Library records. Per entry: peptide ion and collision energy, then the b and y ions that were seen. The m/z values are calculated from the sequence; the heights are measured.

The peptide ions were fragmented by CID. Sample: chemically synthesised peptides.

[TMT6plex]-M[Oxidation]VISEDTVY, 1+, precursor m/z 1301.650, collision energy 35
377.206:0.01 [b1]
476.274:0.04 [b2]
497.224:0.02 [y4]
589.358:0.13 [b3]
676.390:0.04 [b4]
713.299:0.02 [y6]
805.433:0.13 [b5]
920.460:0.48 [b6]
1021.507:0.40 [b7]
1120.576:1.00 [b8]

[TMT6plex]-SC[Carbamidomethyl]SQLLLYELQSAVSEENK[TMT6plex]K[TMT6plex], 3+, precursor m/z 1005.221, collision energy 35
317.202:0.03 [b1]
367.270:0.05 [y2^2+]
376.276:0.33 [y1]
424.292:0.18 [y3^2+]
477.233:0.08 [b2]
488.813:0.23 [y4^2+]
553.335:0.07 [y5^2+]
564.265:0.06 [b3]
596.851:0.21 [y6^2+]
646.385:0.20 [y7^2+]
681.903:0.09 [y8^2+]
692.323:0.38 [b4]
725.419:0.21 [y9^2+]
733.534:0.10 [y2]
789.449:0.17 [y10^2+]
805.408:0.64 [b5]
845.991:0.16 [y11^2+]
847.577:0.28 [y3]
910.512:0.19 [y12^2+]
918.492:1.00 [b6]
976.619:0.36 [y4]
992.044:0.11 [y13^2+]
1031.576:0.82 [b7]
1048.586:0.28 [y14^2+]
1105.128:0.19 [y15^2+]
1105.662:0.43 [y5]
1161.670:0.09 [y16^2+]
1192.694:0.84 [y6]
1194.639:0.39 [b8]
1225.699:0.11 [y17^2+]
1269.215:0.15 [y18^2+]
1291.762:0.40 [y7]
1319.694:0.34 [b19^2+]
1323.682:0.39 [b9]
1349.230:0.21 [y19^2+]
1362.799:0.21 [y8]
1436.766:0.21 [b10]
1449.831:0.35 [y9]
1564.824:0.15 [b11]
1577.890:0.10 [y10]
1651.856:0.05 [b12]
1690.974:0.06 [y11]
1722.893:0.04 [b13]
1820.017:0.04 [y12]
1821.962:0.10 [b14]
1983.080:0.03 [y13]

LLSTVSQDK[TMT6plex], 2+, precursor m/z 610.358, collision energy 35
227.175:0.03 [b2]
314.207:0.02 [b3]
353.700:0.03 [y4^2+]
376.276:0.29 [y1]
403.234:0.06 [y5^2+]
415.255:0.03 [b4]
453.758:0.05 [y6^2+]
491.303:0.30 [y2]
497.274:0.40 [y7^2+]
514.324:0.23 [b5]
553.816:0.09 [y8^2+]
619.361:0.18 [y3]
706.393:1.00 [y4]
729.414:0.07 [b7]
805.462:0.13 [y5]
844.441:0.09 [b8]
906.509:0.07 [y6]
993.541:0.11 [y7]

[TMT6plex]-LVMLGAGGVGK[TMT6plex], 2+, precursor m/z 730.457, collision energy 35
343.254:0.46 [b1]
376.276:0.13 [y1]
433.297:0.39 [y2]
442.323:0.65 [b2]
532.366:0.08 [y3]
559.334:0.01 [y10^2+]
573.363:0.73 [b3]
589.387:0.22 [y4]
646.409:0.58 [y5]
686.447:0.69 [b4]
717.446:0.27 [y6]
743.469:0.29 [b5]
774.467:1.00 [y7]
814.506:0.45 [b6]
871.527:0.14 [b7]
887.551:0.53 [y8]
928.549:0.14 [b8]
1018.592:0.66 [y9]
1027.617:0.25 [b9]
1084.639:0.10 [b10]
1117.660:0.49 [y10]

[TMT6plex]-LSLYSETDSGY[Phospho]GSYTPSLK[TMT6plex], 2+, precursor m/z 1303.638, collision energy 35
376.276:0.13 [y1]
430.286:0.09 [b2]
489.360:0.10 [y2]
543.370:0.13 [b3]
576.392:0.05 [y3]
673.445:0.66 [y4]
691.334:0.02 [y10^2+]
706.434:0.21 [b4]
774.492:0.22 [y5]
792.363:0.01 [y12^2+]
793.466:0.08 [b5]
842.887:0.04 [y13^2+]
907.408:0.08 [y14^2+]
922.508:0.25 [b6]
937.556:0.12 [y6]
950.924:0.05 [y15^2+]
1023.556:0.13 [b7]
1024.588:0.10 [y7]
1032.456:0.03 [y16^2+]
1081.609:0.20 [y8]
1088.998:0.06 [y17^2+]
1132.514:0.05 [y18^2+]
1138.583:1.00 [b8]
1225.615:0.28 [b9]
1282.636:0.13 [b10]
1324.639:0.04 [y9]
1381.660:0.14 [y10]
1468.692:0.55 [y11]
1525.666:0.12 [b11]
1582.688:0.05 [b12]
1583.719:0.08 [y12]
1669.720:0.03 [b13]
1684.767:0.12 [y13]
1813.809:0.04 [y14]
1832.783:0.05 [b14]
1900.841:0.09 [y15]
1933.831:0.09 [b15]

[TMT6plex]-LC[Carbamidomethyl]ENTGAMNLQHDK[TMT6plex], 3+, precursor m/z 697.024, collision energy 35
246.155:0.04 [y2^2+]
314.684:0.27 [y3^2+]
343.254:0.06 [b1]
376.276:0.57 [y1]
378.714:0.01 [y4^2+]
435.256:0.05 [y5^2+]
491.303:0.52 [y2]
492.277:0.23 [y6^2+]
503.285:0.04 [b2]
557.797:0.08 [y7^2+]
593.316:0.06 [y8^2+]
621.827:0.10 [y9^2+]
628.362:1.00 [y3]
632.328:0.14 [b3]
672.351:0.09 [y10^2+]
729.372:0.06 [y11^2+]
746.370:0.17 [b4]
756.420:0.32 [y4]
793.893:0.05 [y12^2+]
799.884:0.19 [b12^2+]
847.418:0.12 [b5]
857.398:0.32 [b13^2+]
869.504:0.15 [y5]
873.909:0.12 [y13^2+]
904.440:0.15 [b6]
975.477:0.55 [b7]
983.547:0.09 [y6]
1106.517:0.23 [b8]
1114.588:0.03 [y7]
1185.625:0.01 [y8]
1220.560:0.17 [b9]
1333.644:0.11 [b10]
1461.703:0.12 [b11]

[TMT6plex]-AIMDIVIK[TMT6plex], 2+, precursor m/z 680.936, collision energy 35
301.207:0.28 [b1]
351.260:0.05 [y4^2+]
376.276:0.36 [y1]
408.773:0.01 [y5^2+]
414.291:0.27 [b2]
474.293:0.04 [y6^2+]
489.360:0.36 [y2]
530.836:0.03 [y7^2+]
545.332:0.21 [b3]
588.428:0.33 [y3]
660.359:1.00 [b4]
701.512:0.68 [y4]
773.443:0.28 [b5]
816.539:0.26 [y5]
872.511:0.36 [b6]
947.580:0.39 [y6]
985.595:0.23 [b7]
1060.664:0.21 [y7]

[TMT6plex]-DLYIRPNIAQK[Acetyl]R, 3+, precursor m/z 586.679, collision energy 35
175.119:0.04 [y1]
345.197:0.21 [b1]
434.754:0.08 [y7^2+]
445.768:0.29 [b5^2+]
458.281:0.11 [b2]
473.283:0.14 [y3]
512.804:0.07 [y8^2+]
544.320:0.25 [y4]
551.316:0.11 [b7^2+]
569.346:0.07 [y9^2+]
607.858:0.07 [b8^2+]
621.345:0.33 [b3]
643.377:0.31 [b9^2+]
650.878:0.11 [y10^2+]
657.404:0.09 [y5]
707.420:1.00 [y11^2+]
734.429:0.15 [b4]
771.447:0.12 [y6]
792.459:0.42 [b11^2+]
868.500:0.54 [y7]
890.530:0.01 [b5]
1285.747:0.01 [b9]
1413.833:0.01 [y11]

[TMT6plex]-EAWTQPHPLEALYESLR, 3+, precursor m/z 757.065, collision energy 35
359.213:0.06 [b1]
375.235:0.06 [y3]
430.250:0.06 [b2]
504.278:0.04 [y4]
540.277:0.32 [b7^2+]
588.804:0.06 [b8^2+]
595.824:0.13 [y10^2+]
616.329:0.14 [b3]
645.346:0.10 [b9^2+]
664.354:0.03 [y11^2+]
667.341:0.19 [y5]
709.867:0.18 [b10^2+]
712.880:0.16 [y12^2+]
717.377:0.16 [b4]
745.385:0.08 [b11^2+]
776.910:0.01 [y13^2+]
780.425:0.09 [y6]
801.927:0.10 [b12^2+]
827.433:0.17 [y14^2+]
845.435:0.77 [b5]
851.462:0.18 [y7]
883.459:0.06 [b13^2+]
920.473:0.01 [y15^2+]
942.488:0.02 [b6]
947.980:0.06 [b14^2+]
955.992:0.02 [y16^2+]
980.505:0.20 [y8]
991.497:0.04 [b15^2+]
1048.039:0.03 [b16^2+]
1079.547:0.18 [b7]
1093.589:0.08 [y9]
1190.642:1.00 [y10]
1327.700:0.04 [y11]
1424.753:0.05 [y12]

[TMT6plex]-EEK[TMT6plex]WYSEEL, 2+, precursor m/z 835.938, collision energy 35
359.213:0.06 [b1]
488.255:0.10 [b2]
516.300:0.18 [b4^2+]
597.832:0.42 [b5^2+]
640.282:0.02 [y5]
641.348:0.26 [b6^2+]
705.869:0.87 [b7^2+]
770.390:1.00 [b8^2+]
826.362:0.17 [y6]
845.513:0.05 [b3]
1031.593:0.05 [b4]
1183.620:0.10 [y7]
1194.656:0.05 [b5]
1281.688:0.02 [b6]
1312.662:0.08 [y8]
1410.731:0.01 [b7]

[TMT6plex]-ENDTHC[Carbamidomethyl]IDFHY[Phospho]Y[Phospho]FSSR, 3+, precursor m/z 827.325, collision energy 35
248.629:0.02 [y4^2+]
262.151:0.03 [y2]
349.183:0.06 [y3]
359.213:0.04 [b1]
413.698:0.14 [b5^2+]
473.256:0.15 [b2]
491.659:0.04 [y6^2+]
493.714:0.30 [b6^2+]
496.251:0.06 [y4]
550.256:0.13 [b7^2+]
560.188:0.18 [y7^2+]
588.283:1.00 [b3]
607.769:0.93 [b8^2+]
633.723:0.64 [y8^2+]
681.303:0.13 [b9^2+]
689.330:0.24 [b4]
691.236:0.22 [y9^2+]
739.281:0.18 [y5]
747.778:0.17 [y10^2+]
749.833:0.20 [b10^2+]
871.348:0.14 [b11^2+]
896.323:0.09 [y12^2+]
946.847:0.82 [y13^2+]
982.311:0.32 [y6]
986.420:0.10 [b6]
992.862:0.14 [b12^2+]
1004.360:0.04 [y14^2+]
1061.382:0.06 [y15^2+]
1066.397:0.13 [b13^2+]
1099.504:0.13 [b7]
1109.913:0.04 [b14^2+]
1119.370:0.15 [y7]
1153.429:0.08 [b15^2+]
1214.531:0.37 [b8]
1266.438:0.32 [y8]
1361.599:0.06 [b9]
1381.465:0.11 [y9]
1494.549:0.05 [y10]
1498.658:0.07 [b10]

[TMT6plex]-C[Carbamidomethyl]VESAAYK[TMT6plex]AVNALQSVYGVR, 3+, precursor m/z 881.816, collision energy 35
331.209:0.05 [y3]
390.201:0.14 [b1]
461.261:0.05 [y8^2+]
489.269:0.14 [b2]
494.272:0.09 [y4]
553.801:0.01 [y10^2+]
593.341:0.06 [y5]
603.336:0.03 [y11^2+]
618.312:0.22 [b3]
638.854:0.04 [y12^2+]
680.373:0.18 [y6]
684.373:0.62 [b8^2+]
705.344:0.12 [b4]
719.892:0.47 [b9^2+]
769.426:0.57 [b10^2+]
776.381:0.17 [b5]
808.431:0.27 [y7]
817.483:0.31 [y13^2+]
826.448:0.62 [b11^2+]
847.418:0.40 [b6]
861.966:0.51 [b12^2+]
899.015:0.21 [y14^2+]
918.508:1.00 [b13^2+]
921.515:0.25 [y8]
934.533:0.14 [y15^2+]
970.052:0.09 [y16^2+]
982.537:0.36 [b14^2+]
992.552:0.23 [y9]
1010.481:0.14 [b7]
1013.568:0.43 [y17^2+]
1026.053:0.14 [b15^2+]
1075.588:0.10 [b16^2+]
1078.089:0.27 [y18^2+]
1106.595:0.42 [y10]
1127.623:0.39 [y19^2+]
1157.119:0.09 [b17^2+]
1185.630:0.17 [b18^2+]
1205.664:0.22 [y11]
1235.164:0.27 [b19^2+]
1276.701:0.23 [y12]
1537.845:0.03 [b10]
1633.959:0.04 [y13]
1797.022:0.01 [y14]